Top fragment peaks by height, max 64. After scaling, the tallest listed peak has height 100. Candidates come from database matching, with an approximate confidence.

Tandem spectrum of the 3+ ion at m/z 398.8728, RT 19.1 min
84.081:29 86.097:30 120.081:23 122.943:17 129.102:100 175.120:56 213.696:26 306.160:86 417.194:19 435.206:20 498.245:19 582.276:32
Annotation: imm(K-NH3) 84.08, imm(F) 120.08, y1 175.12, y2 306.16, y3-H2O 417.19, y3 435.21, y7²⁺ 498.25, y4 582.28
Proposed peptides:
* AKRQEFEMR 0.99
Calculated monoisotopic mass: 1193.5975 Da | Matched intensity: 62% | Observed mass: 1193.597 Da

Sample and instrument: The sample was sourced from Microbacterium sp. Conditions of this sample: strain: Viu2A. The digest was prepared with trypsin. For these measurements the instrument was Q Exactive HF.